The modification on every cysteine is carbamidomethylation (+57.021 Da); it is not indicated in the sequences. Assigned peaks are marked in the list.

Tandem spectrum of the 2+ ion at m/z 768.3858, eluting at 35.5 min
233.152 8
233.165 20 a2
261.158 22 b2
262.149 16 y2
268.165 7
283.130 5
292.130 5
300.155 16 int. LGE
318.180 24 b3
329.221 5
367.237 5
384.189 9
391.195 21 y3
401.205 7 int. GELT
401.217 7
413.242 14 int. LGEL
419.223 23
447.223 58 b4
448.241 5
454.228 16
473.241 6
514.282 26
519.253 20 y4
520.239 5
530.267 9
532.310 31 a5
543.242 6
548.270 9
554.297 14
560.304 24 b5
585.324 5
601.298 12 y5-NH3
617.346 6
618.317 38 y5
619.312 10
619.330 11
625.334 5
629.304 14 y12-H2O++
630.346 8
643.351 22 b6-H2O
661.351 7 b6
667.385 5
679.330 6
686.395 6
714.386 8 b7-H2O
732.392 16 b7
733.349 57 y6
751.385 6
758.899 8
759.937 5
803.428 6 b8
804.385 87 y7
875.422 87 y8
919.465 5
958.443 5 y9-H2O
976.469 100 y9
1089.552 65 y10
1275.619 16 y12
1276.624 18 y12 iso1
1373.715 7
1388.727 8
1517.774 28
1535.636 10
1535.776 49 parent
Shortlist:
- FLGELTAADVQESR [99%]
Mass error: -3.7 ppm
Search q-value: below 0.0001
Protein: Alpha2 macroglobulin domain-containing extracellular protein (CCNA_03686, A0A0H3CDR9)
Location: 1613-1626
Stretches of unproven order: F1-L2, S13-R14

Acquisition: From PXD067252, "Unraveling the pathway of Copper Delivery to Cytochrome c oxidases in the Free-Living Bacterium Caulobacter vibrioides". The sample analysed here came from Caulobacter vibrioides NA1000. Digestion was done with trypsin. Mass spectrometer: timsTOF Pro.